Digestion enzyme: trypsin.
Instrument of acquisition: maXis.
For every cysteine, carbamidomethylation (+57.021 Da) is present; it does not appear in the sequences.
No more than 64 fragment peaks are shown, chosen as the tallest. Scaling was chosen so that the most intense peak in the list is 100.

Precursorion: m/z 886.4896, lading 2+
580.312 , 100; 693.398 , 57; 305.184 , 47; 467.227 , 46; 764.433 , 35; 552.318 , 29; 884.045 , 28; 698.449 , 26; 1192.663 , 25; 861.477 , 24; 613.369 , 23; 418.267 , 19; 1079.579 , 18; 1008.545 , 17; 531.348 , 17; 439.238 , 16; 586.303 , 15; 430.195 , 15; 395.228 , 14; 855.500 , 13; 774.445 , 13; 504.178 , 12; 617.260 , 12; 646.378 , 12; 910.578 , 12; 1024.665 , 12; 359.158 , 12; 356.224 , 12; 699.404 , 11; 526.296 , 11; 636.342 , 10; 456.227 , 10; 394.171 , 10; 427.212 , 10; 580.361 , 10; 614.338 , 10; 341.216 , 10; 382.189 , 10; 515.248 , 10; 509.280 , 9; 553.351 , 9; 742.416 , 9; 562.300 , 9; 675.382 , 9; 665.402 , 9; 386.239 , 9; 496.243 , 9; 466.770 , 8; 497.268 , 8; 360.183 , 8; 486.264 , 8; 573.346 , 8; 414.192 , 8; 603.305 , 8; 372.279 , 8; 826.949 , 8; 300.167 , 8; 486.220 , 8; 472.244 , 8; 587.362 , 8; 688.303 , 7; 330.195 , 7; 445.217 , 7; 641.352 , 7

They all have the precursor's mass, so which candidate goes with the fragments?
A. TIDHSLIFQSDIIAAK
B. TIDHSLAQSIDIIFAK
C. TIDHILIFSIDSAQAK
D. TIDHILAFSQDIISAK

D, that is, TIDHILAFSQDIISAK.

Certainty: firm
Peaks accounted for:
y_3: 305.184
y_4: 418.267
b_4: 467.227
y_5: 531.348
a_5: 552.318
b_5-H2O: 562.300
b_5: 580.312
y_6: 646.378
a_6: 665.402
b_6-H2O: 675.382
b_6: 693.398
b_7: 764.433
y_7: 774.445
y_15-H2O^2: 826.949
y_8: 861.477
y_9: 1008.545
y_10: 1079.579
y_11: 1192.663